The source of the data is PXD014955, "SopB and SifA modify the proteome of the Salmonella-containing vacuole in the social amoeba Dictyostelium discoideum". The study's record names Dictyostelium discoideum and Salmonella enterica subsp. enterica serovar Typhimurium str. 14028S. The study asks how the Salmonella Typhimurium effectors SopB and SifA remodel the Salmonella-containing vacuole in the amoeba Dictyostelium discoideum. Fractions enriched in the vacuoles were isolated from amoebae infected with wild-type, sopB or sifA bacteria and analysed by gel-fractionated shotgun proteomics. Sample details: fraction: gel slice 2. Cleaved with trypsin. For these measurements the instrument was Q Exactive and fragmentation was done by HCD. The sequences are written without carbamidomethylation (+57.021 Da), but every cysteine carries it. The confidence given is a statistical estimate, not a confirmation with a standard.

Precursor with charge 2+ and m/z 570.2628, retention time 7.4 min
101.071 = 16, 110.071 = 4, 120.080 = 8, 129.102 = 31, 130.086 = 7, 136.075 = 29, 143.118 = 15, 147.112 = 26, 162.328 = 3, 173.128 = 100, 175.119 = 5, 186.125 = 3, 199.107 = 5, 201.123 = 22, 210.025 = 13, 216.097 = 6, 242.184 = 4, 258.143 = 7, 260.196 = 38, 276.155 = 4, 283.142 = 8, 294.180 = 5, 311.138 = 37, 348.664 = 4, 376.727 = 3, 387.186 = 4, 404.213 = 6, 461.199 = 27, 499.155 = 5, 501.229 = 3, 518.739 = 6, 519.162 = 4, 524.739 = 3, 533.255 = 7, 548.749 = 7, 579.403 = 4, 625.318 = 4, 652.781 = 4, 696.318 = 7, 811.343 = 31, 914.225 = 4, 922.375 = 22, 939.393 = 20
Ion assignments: 101.07: Q immonium | 129.10: y1-H2O | 130.09: y1-NH3 | 136.08: Y immonium | 147.11: y1 | 173.13: a2 | 201.12: b2 | 258.14: y2-H2O | 276.16: y2 | 348.66: y5++ | 387.19: y3-NH3 | 404.21: y3 | 461.20: y7-H2O++ | 533.26: y4 | 696.32: y5 | 811.34: y6 | 922.38: y7-NH3
Assignment: SLQDYEQEK [very high, 99%]
PTMs: none; Chemical formula: C48H74N12O20; Precursor error: -2.8 ppm; Source protein: Myosin-J heavy chain (myoJ, P54697)